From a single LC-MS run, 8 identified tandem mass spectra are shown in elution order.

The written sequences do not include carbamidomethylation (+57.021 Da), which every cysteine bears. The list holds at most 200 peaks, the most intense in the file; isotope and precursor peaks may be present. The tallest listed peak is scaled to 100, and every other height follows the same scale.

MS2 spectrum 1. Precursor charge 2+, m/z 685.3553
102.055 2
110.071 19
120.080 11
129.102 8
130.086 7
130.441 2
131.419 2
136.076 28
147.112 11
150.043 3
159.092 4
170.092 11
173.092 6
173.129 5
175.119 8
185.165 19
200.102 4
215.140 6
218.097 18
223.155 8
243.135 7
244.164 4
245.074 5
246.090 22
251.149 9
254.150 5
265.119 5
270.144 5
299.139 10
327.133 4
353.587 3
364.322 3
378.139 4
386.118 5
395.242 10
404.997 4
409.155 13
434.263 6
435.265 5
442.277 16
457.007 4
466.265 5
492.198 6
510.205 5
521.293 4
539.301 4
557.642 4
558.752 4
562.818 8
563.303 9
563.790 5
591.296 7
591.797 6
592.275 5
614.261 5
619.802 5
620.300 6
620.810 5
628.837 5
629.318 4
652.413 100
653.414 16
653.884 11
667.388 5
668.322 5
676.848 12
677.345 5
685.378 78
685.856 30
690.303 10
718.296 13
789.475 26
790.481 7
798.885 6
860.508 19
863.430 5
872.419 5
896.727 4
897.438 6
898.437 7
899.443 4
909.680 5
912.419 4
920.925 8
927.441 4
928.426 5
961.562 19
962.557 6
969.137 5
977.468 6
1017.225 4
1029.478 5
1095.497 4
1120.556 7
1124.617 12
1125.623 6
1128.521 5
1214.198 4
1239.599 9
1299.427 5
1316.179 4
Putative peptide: NMYTAHPLPIGR
Estimated probability: 0.99
Explained intensity: 46%
Bonds covered: 7 of 11
Identified fragments:
mz,ion
110.071,Imm-H
136.076,Imm-Y
173.092,internal-TA
175.119,y1
218.097,a2
246.090,b2
265.119,internal-YT
395.242,y7^2+
409.155,b3
442.277,y4
492.198,b4-18
510.205,b4
562.818,y10^2+
652.413,y6
653.414,y6 M+1
676.848,prec-17^2+
677.345,prec-17^2+ M+1
690.303,a6
718.296,b6
789.475,y7
790.481,y7 M+1
860.508,y8
928.426,b8
961.562,y9
962.557,y9 M+1
1120.556,b10-18
1124.617,y10
1125.623,y10 M+1

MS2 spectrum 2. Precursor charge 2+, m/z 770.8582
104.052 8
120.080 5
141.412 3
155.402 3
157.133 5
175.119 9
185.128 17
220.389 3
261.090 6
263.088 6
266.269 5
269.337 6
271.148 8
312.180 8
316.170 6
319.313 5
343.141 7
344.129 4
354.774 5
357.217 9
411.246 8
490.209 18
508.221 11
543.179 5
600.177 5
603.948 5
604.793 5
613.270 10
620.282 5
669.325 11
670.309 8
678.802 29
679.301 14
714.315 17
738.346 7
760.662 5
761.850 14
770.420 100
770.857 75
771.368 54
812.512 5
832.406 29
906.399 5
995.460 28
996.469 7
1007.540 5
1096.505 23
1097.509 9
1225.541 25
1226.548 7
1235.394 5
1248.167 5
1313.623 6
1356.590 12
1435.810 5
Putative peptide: IAMETYYEEVHR
Estimated probability: 0.99
Explained intensity: 53%
Bonds covered: 10 of 11
Identified fragments:
mz,ion
104.052,Imm-M
157.133,a2
175.119,y1
185.128,b2
261.090,internal-ME
312.180,y2
316.170,b3
411.246,y3
613.270,y9^2+
669.325,y5
678.802,y10^2+
679.301,y10^2+ M+1
714.315,y11^2+
761.850,prec-18^2+
770.857,prec^2+
832.406,y6
995.460,y7
996.469,y7 M+1
1096.505,y8
1097.509,y8 M+1
1225.541,y9
1226.548,y9 M+1
1356.590,y10

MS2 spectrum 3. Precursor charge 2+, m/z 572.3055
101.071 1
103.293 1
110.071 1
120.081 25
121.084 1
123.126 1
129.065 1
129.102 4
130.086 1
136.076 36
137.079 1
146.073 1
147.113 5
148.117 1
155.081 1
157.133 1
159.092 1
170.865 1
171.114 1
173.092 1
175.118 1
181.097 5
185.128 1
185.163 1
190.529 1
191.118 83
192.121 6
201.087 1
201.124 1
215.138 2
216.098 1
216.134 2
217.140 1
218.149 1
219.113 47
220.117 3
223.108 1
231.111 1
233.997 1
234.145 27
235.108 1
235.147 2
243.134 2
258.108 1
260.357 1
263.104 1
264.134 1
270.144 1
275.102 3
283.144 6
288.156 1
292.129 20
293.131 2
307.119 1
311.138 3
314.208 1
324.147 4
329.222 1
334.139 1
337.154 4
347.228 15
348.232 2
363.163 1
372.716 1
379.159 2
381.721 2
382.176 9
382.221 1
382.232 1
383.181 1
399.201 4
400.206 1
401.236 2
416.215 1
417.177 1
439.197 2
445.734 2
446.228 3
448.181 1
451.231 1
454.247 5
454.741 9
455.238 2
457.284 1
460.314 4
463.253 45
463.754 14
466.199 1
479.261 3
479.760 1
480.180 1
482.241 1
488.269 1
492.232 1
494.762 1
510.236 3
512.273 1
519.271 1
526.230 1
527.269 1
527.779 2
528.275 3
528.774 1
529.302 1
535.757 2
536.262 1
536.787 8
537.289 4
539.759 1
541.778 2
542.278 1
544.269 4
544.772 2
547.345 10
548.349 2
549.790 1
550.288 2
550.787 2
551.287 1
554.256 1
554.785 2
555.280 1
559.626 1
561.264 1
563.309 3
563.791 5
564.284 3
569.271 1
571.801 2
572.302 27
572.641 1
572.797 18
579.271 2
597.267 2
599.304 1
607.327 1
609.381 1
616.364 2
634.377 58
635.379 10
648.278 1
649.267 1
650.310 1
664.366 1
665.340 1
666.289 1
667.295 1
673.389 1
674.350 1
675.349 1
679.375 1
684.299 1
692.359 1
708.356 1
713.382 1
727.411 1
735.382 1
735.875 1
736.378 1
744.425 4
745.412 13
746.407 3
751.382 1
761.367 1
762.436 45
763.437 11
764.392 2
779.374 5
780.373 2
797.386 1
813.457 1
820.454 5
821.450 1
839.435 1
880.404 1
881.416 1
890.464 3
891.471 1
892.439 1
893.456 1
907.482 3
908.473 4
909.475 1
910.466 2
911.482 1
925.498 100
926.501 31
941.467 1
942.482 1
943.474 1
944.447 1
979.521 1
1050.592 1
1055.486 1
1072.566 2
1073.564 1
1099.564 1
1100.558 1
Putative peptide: AFYQSSILSK
Estimated probability: 0.99
Explained intensity: 83%
Bonds covered: 9 of 9
Identified fragments:
mz,ion
101.071,Imm-Q
120.081,Imm-F
121.084,Imm-F M+1
129.102,y1-18
130.086,y1-17
136.076,Imm-Y
137.079,Imm-Y M+1
147.113,y1
148.117,y1 M+1
191.118,a2
192.121,a2 M+1
201.124,internal-SI
216.098,internal-QS
216.134,y2-18
217.140,y2-18 M+1
219.113,b2
220.117,b2 M+1
234.145,y2
235.147,y2 M+1
264.134,internal-YQ-28
270.144,internal-SSI-18
283.144,internal-FY-28
288.156,internal-SSI
292.129,internal-YQ
293.131,internal-YQ M+1
311.138,internal-FY
314.208,internal-SIL
347.228,y3
348.232,y3 M+1
372.716,y7-18^2+
379.159,internal-YQS
381.721,y7^2+
382.176,b3
382.221,y7^2+ M+1
383.181,b3 M+1
401.236,internal-SSIL
416.215,internal-QSSI
439.197,internal-FYQ
454.247,y8-18^2+
454.741,y8-17^2+
460.314,y4
463.253,y8^2+
463.754,y8^2+ M+1
482.241,a4
510.236,b4
526.230,internal-FYQS
527.779,y9-18^2+
528.275,y9-17^2+
528.774,y9-17^2+ M+1
536.787,y9^2+
537.289,y9^2+ M+1
547.345,y5
548.349,y5 M+1
563.791,prec-17^2+
569.271,a5
572.302,prec^2+
597.267,b5
616.364,y6-18
634.377,y6
635.379,y6 M+1
666.289,b6-18
667.295,b6-18 M+1
684.299,b6
744.425,y7-18
745.412,y7-17
762.436,y7
763.437,y7 M+1
779.374,b7-18
780.373,b7-18 M+1
797.386,b7
907.482,y8-18
908.473,y8-17
909.475,y8-17 M+1
910.466,b8
925.498,y8
926.501,y8 M+1
1072.566,y9
1073.564,y9 M+1

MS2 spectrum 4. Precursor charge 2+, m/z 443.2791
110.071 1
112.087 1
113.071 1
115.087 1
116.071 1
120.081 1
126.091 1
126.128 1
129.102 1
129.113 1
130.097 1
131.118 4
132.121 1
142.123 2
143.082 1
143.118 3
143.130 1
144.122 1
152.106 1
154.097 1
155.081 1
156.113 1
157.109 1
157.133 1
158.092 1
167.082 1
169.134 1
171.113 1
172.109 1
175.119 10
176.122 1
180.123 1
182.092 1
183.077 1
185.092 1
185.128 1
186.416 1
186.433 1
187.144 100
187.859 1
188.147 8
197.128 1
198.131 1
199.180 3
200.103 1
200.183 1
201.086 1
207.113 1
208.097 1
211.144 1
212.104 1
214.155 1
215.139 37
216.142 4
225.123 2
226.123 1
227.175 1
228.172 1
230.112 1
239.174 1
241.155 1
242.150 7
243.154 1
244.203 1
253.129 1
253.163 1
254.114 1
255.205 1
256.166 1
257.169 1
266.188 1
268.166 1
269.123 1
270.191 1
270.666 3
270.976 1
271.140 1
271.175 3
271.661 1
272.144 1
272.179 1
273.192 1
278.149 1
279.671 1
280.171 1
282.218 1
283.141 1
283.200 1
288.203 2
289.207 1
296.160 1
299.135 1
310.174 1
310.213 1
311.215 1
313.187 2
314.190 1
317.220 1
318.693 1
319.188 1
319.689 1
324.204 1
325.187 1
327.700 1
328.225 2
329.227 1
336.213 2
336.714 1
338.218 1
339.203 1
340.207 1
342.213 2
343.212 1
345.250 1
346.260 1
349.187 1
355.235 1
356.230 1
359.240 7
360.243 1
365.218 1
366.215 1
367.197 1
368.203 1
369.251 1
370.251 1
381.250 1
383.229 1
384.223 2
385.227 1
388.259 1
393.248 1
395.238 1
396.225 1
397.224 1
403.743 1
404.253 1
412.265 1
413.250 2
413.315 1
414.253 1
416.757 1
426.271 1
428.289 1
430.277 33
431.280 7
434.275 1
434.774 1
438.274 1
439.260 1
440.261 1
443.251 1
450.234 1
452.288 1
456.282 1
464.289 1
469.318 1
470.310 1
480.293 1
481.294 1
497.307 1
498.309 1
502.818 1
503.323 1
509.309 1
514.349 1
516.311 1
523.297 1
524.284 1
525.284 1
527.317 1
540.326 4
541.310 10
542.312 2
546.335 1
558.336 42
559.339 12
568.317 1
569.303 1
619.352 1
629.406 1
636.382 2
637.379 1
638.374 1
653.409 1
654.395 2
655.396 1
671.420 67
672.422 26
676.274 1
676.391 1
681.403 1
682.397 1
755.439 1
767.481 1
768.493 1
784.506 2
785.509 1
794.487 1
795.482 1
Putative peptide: TLLQAALR
Estimated probability: 0.99
Explained intensity: 91%
Bonds covered: 7 of 7
Identified fragments:
mz,ion
112.087,Imm-R-17
115.087,internal-AA-28
129.113,Imm-R
143.082,internal-AA
157.109,y1-18
157.133,internal-AL-28
158.092,y1-17
172.109,internal-QA-28
175.119,y1
176.122,y1 M+1
185.128,internal-AL
187.144,a2
188.147,a2 M+1
197.128,b2-18
198.131,b2-18 M+1
199.180,internal-LL-28
200.103,internal-QA
200.183,internal-LL-28 M+1
214.155,internal-LQ-28
215.139,b2
216.142,b2 M+1
227.175,internal-LL
242.150,internal-LQ
243.154,internal-LQ M+1
256.166,internal-AAL
257.169,internal-AAL M+1
270.191,y2-18
271.140,internal-QAA
271.175,y2-17
272.144,internal-QAA M+1
272.179,y2-17 M+1
279.671,y5^2+
280.171,y5^2+ M+1
288.203,y2
289.207,y2 M+1
310.213,b3-18
311.215,b3-18 M+1
313.187,internal-LQA
314.190,internal-LQA M+1
327.700,y6-17^2+
328.225,b3
329.227,b3 M+1
336.213,y6^2+
336.714,y6^2+ M+1
342.213,y3-17
355.235,internal-LLQ
359.240,y3
360.243,y3 M+1
384.223,internal-LQAA
385.227,internal-LQAA M+1
412.265,y4-18
413.250,y4-17
414.253,y4-17 M+1
426.271,internal-LLQA
428.289,a4
430.277,y4
431.280,y4 M+1
434.275,prec-18^2+
434.774,prec-18^2+ M+1
438.274,b4-18
456.282,b4
509.309,b5-18
527.317,b5
541.310,y5-17
542.312,y5-17 M+1
558.336,y5
559.339,y5 M+1
654.395,y6-17
655.396,y6-17 M+1
671.420,y6
672.422,y6 M+1
767.481,y7-17
784.506,y7
785.509,y7 M+1

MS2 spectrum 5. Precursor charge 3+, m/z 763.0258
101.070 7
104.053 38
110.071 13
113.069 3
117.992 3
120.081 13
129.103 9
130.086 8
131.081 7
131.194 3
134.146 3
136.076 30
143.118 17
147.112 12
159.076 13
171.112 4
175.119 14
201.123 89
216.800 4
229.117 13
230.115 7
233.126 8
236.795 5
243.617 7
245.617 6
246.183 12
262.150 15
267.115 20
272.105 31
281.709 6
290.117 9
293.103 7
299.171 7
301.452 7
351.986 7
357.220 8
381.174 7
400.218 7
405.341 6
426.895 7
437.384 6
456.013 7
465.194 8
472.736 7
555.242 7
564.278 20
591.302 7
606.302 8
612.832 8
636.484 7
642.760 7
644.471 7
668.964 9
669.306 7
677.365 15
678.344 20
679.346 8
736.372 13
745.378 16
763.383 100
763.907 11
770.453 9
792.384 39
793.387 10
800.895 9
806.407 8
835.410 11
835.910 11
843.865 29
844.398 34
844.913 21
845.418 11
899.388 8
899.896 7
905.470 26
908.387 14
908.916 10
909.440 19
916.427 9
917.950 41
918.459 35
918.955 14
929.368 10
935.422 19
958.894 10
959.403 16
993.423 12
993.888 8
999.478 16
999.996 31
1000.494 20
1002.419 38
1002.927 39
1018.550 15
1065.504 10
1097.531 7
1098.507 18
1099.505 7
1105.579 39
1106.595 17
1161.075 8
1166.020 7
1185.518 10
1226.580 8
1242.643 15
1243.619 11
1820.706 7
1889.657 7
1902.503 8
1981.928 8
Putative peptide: ASMYFSETQHSLINSTVESR
Estimated probability: 0.99
Explained intensity: 34%
Bonds covered: 14 of 19
Identified fragments:
mz,ion
101.070,Imm-Q
104.053,Imm-M
110.071,Imm-H
120.081,Imm-F
131.081,a2
136.076,Imm-Y
159.076,b2
175.119,y1
262.150,y2
272.105,b3-18
290.117,b3
465.194,internal-FSET
591.302,y5
678.344,y6
679.346,y6 M+1
736.372,y13^2+
792.384,y7
793.387,y7 M+1
800.895,y14^2+
835.410,y15-18^2+
835.910,y15-18^2+ M+1
905.470,y8
909.440,y16-17^2+
917.950,y16^2+
918.459,y16^2+ M+1
918.955,y16^2+ M+2
999.478,y17^2+
1018.550,y9
1105.579,y10
1242.643,y11

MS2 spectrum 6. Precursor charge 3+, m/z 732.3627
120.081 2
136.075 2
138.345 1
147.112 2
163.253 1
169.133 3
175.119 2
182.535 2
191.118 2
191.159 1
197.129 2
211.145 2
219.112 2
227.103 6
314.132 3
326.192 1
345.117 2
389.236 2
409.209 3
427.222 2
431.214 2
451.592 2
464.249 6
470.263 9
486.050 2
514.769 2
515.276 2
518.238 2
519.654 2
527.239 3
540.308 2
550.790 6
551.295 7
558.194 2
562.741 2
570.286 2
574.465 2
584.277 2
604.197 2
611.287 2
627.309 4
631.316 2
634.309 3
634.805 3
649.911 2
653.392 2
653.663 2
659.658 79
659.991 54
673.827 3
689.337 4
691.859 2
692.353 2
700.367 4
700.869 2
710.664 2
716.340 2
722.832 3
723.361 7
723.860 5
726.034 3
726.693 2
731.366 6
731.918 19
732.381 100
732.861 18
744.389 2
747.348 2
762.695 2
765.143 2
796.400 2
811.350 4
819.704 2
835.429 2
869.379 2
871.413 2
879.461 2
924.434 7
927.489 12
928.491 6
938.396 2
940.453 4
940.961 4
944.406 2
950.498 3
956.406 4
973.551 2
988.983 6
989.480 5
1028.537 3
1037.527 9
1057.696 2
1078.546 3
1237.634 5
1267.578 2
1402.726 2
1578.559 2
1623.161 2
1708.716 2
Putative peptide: FAPPNMQAAEAVSHIQSSGPR
Estimated probability: 0.90
Explained intensity: 32%
Bonds covered: 6 of 20
Identified fragments:
mz,ion
120.081,Imm-F
175.119,y1
191.118,a2
219.112,b2
627.309,y18^3+
631.316,y6
634.309,y12^2+
634.805,y12^2+ M+1
659.658,y19^3+
659.991,y19^3+ M+1
726.693,prec-17^3+
744.389,y7
940.453,y18^2+
940.961,y18^2+ M+1
988.983,y19^2+
989.480,y19^2+ M+1

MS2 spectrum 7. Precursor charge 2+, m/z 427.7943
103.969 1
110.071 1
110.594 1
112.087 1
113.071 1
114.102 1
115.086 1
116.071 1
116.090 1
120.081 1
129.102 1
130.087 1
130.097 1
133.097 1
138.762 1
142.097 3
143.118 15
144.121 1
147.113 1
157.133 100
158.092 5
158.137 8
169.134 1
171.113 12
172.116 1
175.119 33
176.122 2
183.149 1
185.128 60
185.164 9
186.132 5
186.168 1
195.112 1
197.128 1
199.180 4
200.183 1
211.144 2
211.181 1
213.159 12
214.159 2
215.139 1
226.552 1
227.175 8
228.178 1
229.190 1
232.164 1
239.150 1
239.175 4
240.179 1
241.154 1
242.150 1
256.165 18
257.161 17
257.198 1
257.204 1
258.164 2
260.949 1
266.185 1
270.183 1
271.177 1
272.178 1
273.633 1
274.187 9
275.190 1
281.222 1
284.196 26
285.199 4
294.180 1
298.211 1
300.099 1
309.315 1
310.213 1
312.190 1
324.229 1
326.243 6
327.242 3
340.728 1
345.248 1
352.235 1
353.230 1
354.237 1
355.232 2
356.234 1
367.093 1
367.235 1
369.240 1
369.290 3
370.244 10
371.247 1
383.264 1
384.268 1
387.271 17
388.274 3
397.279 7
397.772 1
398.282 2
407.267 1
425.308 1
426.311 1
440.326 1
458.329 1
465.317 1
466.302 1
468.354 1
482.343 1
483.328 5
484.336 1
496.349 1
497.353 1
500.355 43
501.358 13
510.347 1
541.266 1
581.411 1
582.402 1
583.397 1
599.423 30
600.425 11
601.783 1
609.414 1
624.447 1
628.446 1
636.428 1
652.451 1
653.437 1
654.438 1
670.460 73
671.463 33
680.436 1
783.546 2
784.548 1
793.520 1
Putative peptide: ALAVLLVR
Estimated probability: 0.99
Explained intensity: 92%
Bonds covered: 7 of 7
Identified fragments:
mz,ion
112.087,Imm-R-17
143.118,internal-AV-28
144.121,internal-AV-28 M+1
157.133,a2
158.092,y1-17
158.137,a2 M+1
171.113,internal-AV
172.116,internal-AV M+1
175.119,y1
176.122,y1 M+1
185.128,b2
185.164,internal-VL-28
186.132,b2 M+1
186.168,internal-VL-28 M+1
199.180,internal-LL-28
200.183,internal-LL-28 M+1
213.159,internal-VL
227.175,internal-LL
228.178,internal-LL M+1
256.165,b3
257.161,y2-17
258.164,y2-17 M+1
274.187,y2
275.190,y2 M+1
284.196,internal-LAV
285.199,internal-LAV M+1
326.243,internal-VLL
355.232,b4
356.234,b4 M+1
370.244,y3-17
371.247,y3-17 M+1
387.271,y3
388.274,y3 M+1
397.279,internal-LAVL
398.282,internal-LAVL M+1
425.308,internal-VLLV
482.343,y4-18
483.328,y4-17
484.336,y4-17 M+1
500.355,y4
501.358,y4 M+1
582.402,y5-17
599.423,y5
600.425,y5 M+1
653.437,y6-17
654.438,y6-17 M+1
670.460,y6
671.463,y6 M+1
783.546,y7
784.548,y7 M+1

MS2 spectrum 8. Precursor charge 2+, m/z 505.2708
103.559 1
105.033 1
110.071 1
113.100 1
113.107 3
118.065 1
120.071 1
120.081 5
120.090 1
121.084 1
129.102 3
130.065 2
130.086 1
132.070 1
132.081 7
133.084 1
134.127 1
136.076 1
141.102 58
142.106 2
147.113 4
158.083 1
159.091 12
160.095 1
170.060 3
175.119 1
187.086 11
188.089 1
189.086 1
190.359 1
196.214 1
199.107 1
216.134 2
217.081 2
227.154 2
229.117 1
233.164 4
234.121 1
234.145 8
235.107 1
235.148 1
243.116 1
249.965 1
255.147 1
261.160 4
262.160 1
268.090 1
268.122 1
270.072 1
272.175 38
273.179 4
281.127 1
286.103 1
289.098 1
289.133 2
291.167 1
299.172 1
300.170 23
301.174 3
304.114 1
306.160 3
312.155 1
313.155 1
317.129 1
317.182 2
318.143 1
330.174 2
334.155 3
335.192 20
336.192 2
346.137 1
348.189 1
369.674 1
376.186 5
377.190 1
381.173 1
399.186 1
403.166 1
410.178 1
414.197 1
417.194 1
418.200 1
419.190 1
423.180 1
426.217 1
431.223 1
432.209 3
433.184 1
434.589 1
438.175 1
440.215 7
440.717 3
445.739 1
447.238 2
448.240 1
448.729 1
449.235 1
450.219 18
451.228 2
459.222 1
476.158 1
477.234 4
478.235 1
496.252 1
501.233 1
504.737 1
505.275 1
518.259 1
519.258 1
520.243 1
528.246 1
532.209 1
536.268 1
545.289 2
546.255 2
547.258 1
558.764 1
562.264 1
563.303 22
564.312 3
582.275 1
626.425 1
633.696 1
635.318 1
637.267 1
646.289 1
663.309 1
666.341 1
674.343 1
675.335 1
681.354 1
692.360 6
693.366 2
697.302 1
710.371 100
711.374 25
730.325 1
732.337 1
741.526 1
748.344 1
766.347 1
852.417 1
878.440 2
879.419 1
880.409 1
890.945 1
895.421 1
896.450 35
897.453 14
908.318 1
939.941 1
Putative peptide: IWFLDTSK
Estimated probability: 0.99
Explained intensity: 74%
Bonds covered: 7 of 7
Identified fragments:
mz,ion
120.081,Imm-F
121.084,Imm-F M+1
129.102,y1-18
130.086,y1-17
147.113,y1
159.091,Imm-W
160.095,Imm-W M+1
189.086,internal-TS
216.134,y2-18
217.081,internal-DT
229.117,internal-LD
233.164,internal-FL-28
234.145,y2
235.148,y2 M+1
261.160,internal-FL
262.160,internal-FL M+1
272.175,a2
273.179,a2 M+1
286.103,internal-DTS-18
300.170,b2
301.174,b2 M+1
304.114,internal-DTS
306.160,internal-WF-28
317.182,y3-18
334.155,internal-WF
335.192,y3
376.186,internal-FLD
377.190,internal-FLD M+1
417.194,internal-LDTS
432.209,y4-18
440.215,y7-17^2+
440.717,y7-17^2+ M+1
447.238,b3
448.240,b3 M+1
448.729,y7^2+
450.219,y4
477.234,internal-FLDT
478.235,internal-FLDT M+1
545.289,y5-18
562.264,internal-WFLD
563.303,y5
692.360,y6-18
693.366,y6-18 M+1
710.371,y6
711.374,y6 M+1
878.440,y7-18
879.419,y7-17
896.450,y7
897.453,y7 M+1

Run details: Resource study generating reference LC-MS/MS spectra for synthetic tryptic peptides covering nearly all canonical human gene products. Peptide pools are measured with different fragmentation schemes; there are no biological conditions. The sample: run type: standard. MS/MS fragmentation: HCD. The sample consists of synthetic peptides.